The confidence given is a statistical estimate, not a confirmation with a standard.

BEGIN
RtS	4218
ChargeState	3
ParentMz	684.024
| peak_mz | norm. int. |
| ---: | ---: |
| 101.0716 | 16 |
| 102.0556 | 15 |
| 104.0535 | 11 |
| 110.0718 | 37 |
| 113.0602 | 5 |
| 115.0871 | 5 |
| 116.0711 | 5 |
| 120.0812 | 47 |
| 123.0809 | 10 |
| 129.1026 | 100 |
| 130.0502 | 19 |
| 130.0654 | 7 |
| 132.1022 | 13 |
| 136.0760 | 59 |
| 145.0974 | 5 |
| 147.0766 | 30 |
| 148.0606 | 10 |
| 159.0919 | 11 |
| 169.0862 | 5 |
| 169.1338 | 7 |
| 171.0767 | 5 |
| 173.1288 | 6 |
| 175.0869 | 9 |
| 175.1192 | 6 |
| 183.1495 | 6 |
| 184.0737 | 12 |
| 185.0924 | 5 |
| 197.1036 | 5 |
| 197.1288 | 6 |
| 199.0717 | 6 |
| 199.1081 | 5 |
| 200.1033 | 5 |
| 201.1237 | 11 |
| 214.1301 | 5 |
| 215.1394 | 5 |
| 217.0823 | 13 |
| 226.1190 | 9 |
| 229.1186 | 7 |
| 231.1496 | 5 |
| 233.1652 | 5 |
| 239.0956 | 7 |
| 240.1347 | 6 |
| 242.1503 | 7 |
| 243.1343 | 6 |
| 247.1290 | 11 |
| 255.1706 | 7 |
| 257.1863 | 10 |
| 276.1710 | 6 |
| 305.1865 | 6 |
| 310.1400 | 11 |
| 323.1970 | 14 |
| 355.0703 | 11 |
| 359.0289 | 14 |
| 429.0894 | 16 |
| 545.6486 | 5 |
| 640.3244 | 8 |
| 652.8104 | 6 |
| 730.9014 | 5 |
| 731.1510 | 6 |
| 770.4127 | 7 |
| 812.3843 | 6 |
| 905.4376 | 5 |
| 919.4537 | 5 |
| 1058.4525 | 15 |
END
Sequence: KFLQASEDLLKEHYTDL
P(correct): 0.90
Mods: none; Chemical formula: C93H144N22O30; Calculated monoisotopic mass: 2049.0419 Da; Matched intensity: 30%; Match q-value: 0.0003; Measured neutral mass: 2049.050 Da
Identified fragments: 132.1022 y1 | 247.1290 y2 | 905.4376 y7 | 276.1710 b2 | 919.4537 b8 | 770.4127 b13(2+) | 229.1186 y2-H2O | 101.0716 imm(Q) | 102.0556 imm(E) | 110.0718 imm(H) | 120.0812 imm(F) | 136.0760 imm(Y)

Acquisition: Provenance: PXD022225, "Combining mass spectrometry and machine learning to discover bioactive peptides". Sample: Mus musculus. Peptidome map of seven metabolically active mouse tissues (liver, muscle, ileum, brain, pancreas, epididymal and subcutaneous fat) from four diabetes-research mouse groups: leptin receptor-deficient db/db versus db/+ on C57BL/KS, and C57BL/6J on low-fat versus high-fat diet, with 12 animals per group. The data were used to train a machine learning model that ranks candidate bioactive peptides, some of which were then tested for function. Sample conditions: material: brain; strain: C57BL/KS; genotype: Lepr db/+; health: lean control; time: age 15 weeks. Keep in mind that nobody digested this sample with a protease before measuring it. MS/MS fragmentation: HCD.